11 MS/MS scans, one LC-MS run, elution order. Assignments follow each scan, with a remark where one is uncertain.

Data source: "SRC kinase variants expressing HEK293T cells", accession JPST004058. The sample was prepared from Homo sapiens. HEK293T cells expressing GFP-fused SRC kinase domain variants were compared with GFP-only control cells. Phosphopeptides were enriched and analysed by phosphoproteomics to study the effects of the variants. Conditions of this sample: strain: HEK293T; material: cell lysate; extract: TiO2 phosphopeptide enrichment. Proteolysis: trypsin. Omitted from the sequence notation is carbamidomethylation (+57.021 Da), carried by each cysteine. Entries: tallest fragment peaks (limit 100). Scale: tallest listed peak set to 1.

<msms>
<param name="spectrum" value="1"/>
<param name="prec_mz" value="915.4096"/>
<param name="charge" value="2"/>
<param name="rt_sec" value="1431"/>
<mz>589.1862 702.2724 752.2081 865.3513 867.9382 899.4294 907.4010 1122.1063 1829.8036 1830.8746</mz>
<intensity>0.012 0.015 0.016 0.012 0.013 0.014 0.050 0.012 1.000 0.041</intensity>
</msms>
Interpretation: NQEDNTGKY[Phospho]PDIISR
ID confidence: 40%
Close rivals: NQEDNTGKYPDIIS[Phospho]R - 20%; anything else - 40%
Same sequence; the site is what is uncertain.
Assigned peaks (first sequence):
m/z 702.2724: b_6
m/z 1829.8036: precursor

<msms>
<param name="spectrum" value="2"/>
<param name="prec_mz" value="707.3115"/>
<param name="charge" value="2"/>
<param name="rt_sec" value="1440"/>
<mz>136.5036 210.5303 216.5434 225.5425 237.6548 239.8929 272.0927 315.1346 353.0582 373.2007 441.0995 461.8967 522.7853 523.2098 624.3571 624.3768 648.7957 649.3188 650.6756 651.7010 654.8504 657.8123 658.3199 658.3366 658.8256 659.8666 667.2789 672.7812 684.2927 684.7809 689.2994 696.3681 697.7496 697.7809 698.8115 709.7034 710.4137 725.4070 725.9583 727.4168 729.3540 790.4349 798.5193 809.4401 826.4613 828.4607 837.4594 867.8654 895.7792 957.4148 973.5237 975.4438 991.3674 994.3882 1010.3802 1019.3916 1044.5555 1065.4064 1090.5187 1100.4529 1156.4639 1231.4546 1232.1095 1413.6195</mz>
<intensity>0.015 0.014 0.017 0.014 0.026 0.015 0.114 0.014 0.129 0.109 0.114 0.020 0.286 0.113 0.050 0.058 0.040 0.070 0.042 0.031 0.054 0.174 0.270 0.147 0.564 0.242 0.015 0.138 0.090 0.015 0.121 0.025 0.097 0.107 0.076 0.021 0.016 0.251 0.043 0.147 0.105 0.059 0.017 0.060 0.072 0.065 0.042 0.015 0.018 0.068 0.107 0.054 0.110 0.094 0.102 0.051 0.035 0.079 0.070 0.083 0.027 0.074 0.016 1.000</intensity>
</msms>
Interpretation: S[Phospho]SDAFTTQHALR
ID confidence: 80%
Close rivals: SS[Phospho]DAFTTQHALR - 15%
Same sequence; the site is what is uncertain.
Assigned peaks (first sequence):
m/z 624.3571: y_5
m/z 725.4070: y_6
m/z 826.4613: y_7
m/z 973.5237: y_8
m/z 1044.5555: y_9
m/z 522.7853: y_9^2
m/z 441.0995: b_4
m/z 809.4401: y_7-NH3
m/z 272.0927: b_3-H3PO4
m/z 957.4148: b_9-H3PO4
m/z 658.3199: precursor-H3PO4^2
m/z 698.8115: precursor-NH3^2
m/z 1413.6195: precursor

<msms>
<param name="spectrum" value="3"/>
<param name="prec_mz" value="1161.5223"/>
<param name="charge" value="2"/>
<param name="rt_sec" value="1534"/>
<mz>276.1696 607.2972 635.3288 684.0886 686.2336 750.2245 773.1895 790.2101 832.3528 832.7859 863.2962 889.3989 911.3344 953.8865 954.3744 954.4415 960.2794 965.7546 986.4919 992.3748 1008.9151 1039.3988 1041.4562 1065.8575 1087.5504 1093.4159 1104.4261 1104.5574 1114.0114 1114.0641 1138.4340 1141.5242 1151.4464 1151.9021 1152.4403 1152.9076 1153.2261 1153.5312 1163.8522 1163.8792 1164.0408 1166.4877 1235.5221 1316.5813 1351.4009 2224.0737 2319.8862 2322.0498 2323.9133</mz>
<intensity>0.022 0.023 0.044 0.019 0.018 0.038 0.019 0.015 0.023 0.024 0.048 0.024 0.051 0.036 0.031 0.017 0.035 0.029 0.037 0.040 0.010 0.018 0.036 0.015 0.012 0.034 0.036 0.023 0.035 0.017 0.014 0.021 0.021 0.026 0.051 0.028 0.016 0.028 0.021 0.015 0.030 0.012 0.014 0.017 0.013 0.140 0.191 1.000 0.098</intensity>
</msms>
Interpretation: LEPSTS[Phospho]TDQPVTPEPTSQATR
ID confidence: 30%
Close rivals: LEPS[Phospho]TSTDQPVTPEPTSQATR - 25%; LEPSTST[Phospho]DQPVTPEPTSQATR - 20%; LEPST[Phospho]STDQPVTPEPTSQATR - 15%
Same sequence; the site is what is uncertain.
Assigned peaks (first sequence):
m/z 276.1696: y_2
m/z 986.4919: y_9
m/z 1087.5504: y_10
m/z 911.3344: b_8
m/z 1039.3988: b_9
m/z 1235.5221: b_11
m/z 889.3989: y_16-NH3^2
m/z 2322.0498: precursor

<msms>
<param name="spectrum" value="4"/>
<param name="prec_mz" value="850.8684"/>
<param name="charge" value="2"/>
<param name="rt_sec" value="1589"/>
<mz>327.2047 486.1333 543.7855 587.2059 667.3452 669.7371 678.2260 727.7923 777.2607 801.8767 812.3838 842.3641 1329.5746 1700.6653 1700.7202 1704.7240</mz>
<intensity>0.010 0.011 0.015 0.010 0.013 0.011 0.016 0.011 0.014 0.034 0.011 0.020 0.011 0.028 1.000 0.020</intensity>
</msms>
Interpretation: RYY[Phospho]DEVEAEGYVK
ID confidence: 30%
Close rivals: RY[Phospho]YDEVEAEGYVK - 25%; anything else - 45%
Same sequence; the site is what is uncertain.
Assigned peaks (first sequence):
m/z 678.2260: b_4
m/z 801.8767: precursor-H3PO4^2
m/z 842.3641: precursor-NH3^2
m/z 1700.7202: precursor

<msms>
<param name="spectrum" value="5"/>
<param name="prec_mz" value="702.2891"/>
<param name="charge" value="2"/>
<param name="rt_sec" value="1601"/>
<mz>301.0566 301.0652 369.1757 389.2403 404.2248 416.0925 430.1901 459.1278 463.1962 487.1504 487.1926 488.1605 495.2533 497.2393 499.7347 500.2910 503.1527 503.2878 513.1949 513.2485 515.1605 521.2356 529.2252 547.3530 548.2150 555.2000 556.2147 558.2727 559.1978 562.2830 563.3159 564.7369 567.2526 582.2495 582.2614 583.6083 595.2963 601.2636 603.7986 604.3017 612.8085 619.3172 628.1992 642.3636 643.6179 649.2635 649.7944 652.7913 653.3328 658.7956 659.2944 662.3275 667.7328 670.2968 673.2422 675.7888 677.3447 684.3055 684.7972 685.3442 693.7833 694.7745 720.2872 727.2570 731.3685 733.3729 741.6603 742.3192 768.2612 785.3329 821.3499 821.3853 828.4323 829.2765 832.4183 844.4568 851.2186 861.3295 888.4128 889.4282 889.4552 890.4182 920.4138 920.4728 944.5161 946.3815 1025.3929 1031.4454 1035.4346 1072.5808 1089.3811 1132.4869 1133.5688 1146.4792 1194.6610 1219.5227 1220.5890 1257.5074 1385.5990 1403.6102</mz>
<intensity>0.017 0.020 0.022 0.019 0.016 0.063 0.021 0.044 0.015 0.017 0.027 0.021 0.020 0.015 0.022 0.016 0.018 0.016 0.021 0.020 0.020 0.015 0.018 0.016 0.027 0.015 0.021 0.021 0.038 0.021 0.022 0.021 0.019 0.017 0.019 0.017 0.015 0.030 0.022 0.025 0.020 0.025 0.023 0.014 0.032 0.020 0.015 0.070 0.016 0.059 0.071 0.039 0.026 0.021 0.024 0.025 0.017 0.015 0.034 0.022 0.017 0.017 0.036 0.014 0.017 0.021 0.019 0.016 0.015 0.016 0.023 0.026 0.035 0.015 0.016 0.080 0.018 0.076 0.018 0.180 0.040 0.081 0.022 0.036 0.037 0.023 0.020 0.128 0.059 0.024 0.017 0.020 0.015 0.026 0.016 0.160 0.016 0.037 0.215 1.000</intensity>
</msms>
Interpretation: Y[Phospho]GDVPCLDQTR
ID confidence: 90%
Close rivals: -
Assigned peaks:
m/z 404.2248: y_3
m/z 889.4282: y_7
m/z 301.0566: b_2
m/z 416.0925: b_3
m/z 515.1605: b_4
m/z 693.7833: precursor-NH3^2

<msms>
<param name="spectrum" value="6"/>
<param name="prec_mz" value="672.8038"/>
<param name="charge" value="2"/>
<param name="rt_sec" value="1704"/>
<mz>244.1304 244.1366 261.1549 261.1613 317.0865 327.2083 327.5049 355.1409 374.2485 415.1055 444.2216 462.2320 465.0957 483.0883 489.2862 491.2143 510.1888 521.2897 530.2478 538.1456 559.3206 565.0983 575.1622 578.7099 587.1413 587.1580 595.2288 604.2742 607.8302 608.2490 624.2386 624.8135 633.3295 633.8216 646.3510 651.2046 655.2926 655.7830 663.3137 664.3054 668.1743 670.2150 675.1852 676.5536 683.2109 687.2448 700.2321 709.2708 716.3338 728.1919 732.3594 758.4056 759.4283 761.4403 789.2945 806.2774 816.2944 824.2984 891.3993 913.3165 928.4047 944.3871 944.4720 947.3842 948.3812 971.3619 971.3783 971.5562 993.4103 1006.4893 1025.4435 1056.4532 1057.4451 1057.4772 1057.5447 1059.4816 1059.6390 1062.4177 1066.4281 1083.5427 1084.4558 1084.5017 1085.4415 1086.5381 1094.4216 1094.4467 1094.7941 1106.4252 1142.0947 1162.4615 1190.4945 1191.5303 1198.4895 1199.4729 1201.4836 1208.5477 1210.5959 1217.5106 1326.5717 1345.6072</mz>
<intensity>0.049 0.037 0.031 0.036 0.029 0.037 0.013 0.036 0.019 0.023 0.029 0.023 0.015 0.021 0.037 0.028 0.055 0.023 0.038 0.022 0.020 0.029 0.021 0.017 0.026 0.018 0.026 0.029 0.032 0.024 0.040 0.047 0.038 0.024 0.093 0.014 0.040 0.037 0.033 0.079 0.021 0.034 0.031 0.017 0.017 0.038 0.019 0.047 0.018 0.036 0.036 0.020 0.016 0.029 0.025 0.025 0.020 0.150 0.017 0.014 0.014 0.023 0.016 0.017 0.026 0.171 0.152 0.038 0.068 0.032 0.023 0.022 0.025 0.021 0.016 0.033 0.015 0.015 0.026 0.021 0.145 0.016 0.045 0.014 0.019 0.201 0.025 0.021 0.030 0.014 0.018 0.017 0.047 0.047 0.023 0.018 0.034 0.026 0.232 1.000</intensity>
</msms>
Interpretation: HLTY[Phospho]NDFINK
ID confidence: 99%
Close rivals: -
Assigned peaks:
m/z 261.1549: y_2
m/z 993.4103: y_7
m/z 1094.4467: y_8
m/z 604.2742: y_9^2
m/z 595.2288: b_4
m/z 709.2708: b_5
m/z 355.1409: b_5^2
m/z 824.2984: b_6
m/z 971.3619: b_7
m/z 1084.4558: b_8
m/z 1198.4895: b_9
m/z 244.1304: y_2-NH3
m/z 732.3594: y_6-H2O
m/z 1190.4945: y_9-NH3
m/z 806.2774: b_6-H2O
m/z 1066.4281: b_8-H2O
m/z 1056.4532: a_8

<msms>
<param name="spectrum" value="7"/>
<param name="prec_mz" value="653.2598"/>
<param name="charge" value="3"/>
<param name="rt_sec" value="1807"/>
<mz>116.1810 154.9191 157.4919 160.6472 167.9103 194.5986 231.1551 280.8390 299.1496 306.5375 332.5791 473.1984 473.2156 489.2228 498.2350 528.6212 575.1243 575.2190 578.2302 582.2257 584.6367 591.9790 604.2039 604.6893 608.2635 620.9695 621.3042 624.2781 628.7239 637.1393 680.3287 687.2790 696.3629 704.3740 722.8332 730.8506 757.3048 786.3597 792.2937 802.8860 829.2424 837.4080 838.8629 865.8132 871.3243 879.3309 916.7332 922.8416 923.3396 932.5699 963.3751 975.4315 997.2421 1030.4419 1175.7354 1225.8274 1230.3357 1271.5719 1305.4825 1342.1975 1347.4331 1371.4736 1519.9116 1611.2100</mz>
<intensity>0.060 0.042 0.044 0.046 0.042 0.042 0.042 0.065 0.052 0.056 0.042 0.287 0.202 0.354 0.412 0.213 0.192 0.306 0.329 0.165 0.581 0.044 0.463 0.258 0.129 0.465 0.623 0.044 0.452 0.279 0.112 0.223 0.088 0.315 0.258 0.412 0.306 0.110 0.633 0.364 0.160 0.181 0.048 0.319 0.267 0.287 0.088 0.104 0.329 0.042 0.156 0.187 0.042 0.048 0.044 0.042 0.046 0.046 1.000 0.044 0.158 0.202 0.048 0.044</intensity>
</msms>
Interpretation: LNFDYSY[Phospho]GYQEHGER
ID confidence: 75%
Close rivals: LNFDYSYGY[Phospho]QEHGER - 5%; anything else - 20%
Same sequence; the site is what is uncertain.
Assigned peaks (first sequence):
m/z 498.2350: y_4
m/z 975.4315: y_8
m/z 1305.4825: y_10
m/z 792.2937: y_12^2
m/z 865.8132: y_13^2
m/z 922.8416: y_14^2
m/z 473.1984: b_4-NH3

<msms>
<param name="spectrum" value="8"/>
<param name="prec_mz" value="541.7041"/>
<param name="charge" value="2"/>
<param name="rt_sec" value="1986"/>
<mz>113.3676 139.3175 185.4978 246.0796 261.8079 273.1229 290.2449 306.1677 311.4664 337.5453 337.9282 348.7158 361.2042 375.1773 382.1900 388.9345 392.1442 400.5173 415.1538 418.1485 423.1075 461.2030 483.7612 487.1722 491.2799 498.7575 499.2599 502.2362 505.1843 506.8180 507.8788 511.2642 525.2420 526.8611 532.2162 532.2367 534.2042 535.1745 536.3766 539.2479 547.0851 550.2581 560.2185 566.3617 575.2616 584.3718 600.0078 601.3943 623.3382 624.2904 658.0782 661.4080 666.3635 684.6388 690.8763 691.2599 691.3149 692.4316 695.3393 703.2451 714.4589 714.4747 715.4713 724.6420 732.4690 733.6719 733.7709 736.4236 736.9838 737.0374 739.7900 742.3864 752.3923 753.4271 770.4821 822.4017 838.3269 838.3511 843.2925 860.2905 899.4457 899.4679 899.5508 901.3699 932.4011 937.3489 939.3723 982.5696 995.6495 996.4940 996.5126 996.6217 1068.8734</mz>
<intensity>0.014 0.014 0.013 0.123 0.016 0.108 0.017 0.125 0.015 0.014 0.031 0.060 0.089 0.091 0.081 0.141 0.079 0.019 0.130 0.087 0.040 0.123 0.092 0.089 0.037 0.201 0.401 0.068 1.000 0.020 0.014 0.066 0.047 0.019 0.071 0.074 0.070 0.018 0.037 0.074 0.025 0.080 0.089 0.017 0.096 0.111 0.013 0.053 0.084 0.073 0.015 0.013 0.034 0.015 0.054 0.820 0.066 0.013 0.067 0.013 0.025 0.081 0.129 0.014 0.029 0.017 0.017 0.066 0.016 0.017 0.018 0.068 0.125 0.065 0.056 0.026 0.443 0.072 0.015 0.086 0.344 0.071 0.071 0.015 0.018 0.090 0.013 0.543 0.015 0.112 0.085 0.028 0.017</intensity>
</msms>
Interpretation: EDFWSY[Phospho]R
ID confidence: 99%
Close rivals: -
Assigned peaks:
m/z 418.1485: y_2
m/z 505.1843: y_3
m/z 691.2599: y_4
m/z 838.3269: y_5
m/z 392.1442: b_3
m/z 487.1722: y_3-H2O
m/z 560.2185: b_4-H2O

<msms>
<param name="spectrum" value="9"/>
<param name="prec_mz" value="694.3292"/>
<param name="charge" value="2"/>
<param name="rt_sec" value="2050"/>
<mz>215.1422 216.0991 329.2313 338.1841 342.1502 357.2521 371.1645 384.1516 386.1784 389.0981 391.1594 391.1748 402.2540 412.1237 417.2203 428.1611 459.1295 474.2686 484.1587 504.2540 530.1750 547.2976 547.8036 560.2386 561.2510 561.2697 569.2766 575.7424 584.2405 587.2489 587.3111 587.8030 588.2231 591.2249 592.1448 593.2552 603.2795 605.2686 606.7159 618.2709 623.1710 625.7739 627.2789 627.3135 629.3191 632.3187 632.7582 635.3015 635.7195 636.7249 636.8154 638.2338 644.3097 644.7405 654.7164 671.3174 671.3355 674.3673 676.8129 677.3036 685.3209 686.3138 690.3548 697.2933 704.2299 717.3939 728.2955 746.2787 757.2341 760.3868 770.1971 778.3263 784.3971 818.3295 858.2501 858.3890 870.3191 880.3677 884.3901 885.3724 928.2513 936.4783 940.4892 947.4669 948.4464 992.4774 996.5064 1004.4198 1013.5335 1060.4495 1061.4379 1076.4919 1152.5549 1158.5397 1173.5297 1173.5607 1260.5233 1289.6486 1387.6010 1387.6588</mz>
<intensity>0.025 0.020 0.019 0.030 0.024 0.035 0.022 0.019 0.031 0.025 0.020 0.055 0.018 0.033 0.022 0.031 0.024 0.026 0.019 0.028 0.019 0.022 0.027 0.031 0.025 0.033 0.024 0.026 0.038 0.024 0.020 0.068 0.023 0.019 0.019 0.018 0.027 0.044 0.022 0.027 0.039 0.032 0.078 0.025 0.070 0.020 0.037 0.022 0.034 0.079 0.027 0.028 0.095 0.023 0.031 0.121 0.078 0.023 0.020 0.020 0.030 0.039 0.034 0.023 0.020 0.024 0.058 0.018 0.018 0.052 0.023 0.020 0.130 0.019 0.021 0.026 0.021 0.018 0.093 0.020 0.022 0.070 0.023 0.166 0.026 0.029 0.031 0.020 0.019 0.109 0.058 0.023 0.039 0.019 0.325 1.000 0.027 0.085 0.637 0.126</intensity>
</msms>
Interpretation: TLIGY[Phospho]SAAELNR
ID confidence: 90%
Close rivals: -
Assigned peaks:
m/z 760.3868: y_7
m/z 1060.4495: y_9
m/z 1173.5297: y_10
m/z 215.1422: b_2
m/z 635.3015: y_11-NH3^2
m/z 697.2933: b_6-H2O
m/z 685.3209: precursor-H2O^2
m/z 1387.6588: precursor

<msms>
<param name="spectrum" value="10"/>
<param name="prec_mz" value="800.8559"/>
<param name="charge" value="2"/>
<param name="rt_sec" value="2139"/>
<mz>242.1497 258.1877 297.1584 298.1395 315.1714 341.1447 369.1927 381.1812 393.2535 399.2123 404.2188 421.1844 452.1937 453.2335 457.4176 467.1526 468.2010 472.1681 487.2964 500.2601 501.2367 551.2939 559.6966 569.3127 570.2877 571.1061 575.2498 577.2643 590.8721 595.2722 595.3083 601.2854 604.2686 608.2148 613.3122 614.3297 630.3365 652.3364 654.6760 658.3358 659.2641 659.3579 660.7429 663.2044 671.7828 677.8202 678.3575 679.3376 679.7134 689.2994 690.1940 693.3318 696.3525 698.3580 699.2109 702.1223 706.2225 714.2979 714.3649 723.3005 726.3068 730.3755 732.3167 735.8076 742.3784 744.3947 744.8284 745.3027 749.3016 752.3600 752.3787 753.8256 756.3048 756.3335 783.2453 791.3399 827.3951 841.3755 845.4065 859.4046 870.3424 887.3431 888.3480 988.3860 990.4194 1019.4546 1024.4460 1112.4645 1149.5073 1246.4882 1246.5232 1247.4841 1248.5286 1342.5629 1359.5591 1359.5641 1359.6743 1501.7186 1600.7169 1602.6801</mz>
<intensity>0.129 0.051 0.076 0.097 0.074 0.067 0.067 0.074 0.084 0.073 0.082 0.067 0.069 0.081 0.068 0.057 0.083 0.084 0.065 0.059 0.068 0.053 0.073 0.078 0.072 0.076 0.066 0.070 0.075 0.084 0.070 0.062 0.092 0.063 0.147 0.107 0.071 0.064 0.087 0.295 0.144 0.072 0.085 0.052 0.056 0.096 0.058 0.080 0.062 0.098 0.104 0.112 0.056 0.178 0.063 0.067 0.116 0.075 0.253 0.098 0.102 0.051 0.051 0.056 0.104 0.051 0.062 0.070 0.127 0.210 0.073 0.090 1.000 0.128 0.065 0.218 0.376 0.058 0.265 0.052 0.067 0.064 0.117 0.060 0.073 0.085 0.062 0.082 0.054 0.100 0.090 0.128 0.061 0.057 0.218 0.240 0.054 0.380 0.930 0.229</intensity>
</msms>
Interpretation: LQLEETMPS[Phospho]PYGR
ID confidence: 90%
Close rivals: LQLEETMPSPY[Phospho]GR - 5%
Same sequence; the site is what is uncertain.
Assigned peaks (first sequence):
m/z 659.2641: y_5
m/z 756.3048: y_6
m/z 887.3431: y_7
m/z 988.3860: y_8
m/z 1246.4882: y_10
m/z 1359.5641: y_11
m/z 242.1497: b_2
m/z 613.3122: b_5
m/z 714.3649: b_6
m/z 845.4065: b_7
m/z 658.3358: y_6-H3PO4
m/z 1019.4546: y_9-H3PO4
m/z 671.7828: y_11-NH3^2
m/z 735.8076: y_12-NH3^2
m/z 595.3083: b_5-H2O
m/z 696.3525: b_6-H2O
m/z 827.3951: b_7-H2O
m/z 1247.4841: y_10 M+1

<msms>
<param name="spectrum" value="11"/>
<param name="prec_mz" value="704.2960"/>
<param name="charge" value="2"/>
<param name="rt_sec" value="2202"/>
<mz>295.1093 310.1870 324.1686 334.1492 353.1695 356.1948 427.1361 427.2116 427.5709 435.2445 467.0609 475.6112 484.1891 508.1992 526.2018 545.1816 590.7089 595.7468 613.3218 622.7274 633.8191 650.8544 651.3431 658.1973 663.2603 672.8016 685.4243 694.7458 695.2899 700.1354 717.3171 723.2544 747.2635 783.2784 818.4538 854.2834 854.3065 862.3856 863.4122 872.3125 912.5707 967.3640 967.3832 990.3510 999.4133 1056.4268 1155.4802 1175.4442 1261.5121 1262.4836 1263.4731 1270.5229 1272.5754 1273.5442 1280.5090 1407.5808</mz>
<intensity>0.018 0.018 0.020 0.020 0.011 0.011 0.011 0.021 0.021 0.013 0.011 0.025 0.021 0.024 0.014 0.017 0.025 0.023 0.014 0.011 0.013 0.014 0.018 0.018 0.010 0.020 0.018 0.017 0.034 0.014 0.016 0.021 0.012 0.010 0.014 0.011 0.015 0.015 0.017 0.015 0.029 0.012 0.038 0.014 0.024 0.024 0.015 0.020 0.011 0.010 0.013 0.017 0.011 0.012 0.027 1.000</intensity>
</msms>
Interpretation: HDVGAY[Phospho]MLMYK
ID confidence: 90%
Close rivals: -
Assigned peaks:
m/z 999.4133: y_7
m/z 1056.4268: y_8
m/z 1155.4802: y_9
m/z 1270.5229: y_10
m/z 723.2544: b_6
m/z 854.2834: b_7
m/z 967.3832: b_8
m/z 484.1891: b_8^2
m/z 334.1492: b_3-H2O
m/z 324.1686: a_3
m/z 695.2899: precursor-H2O^2
m/z 1407.5808: precursor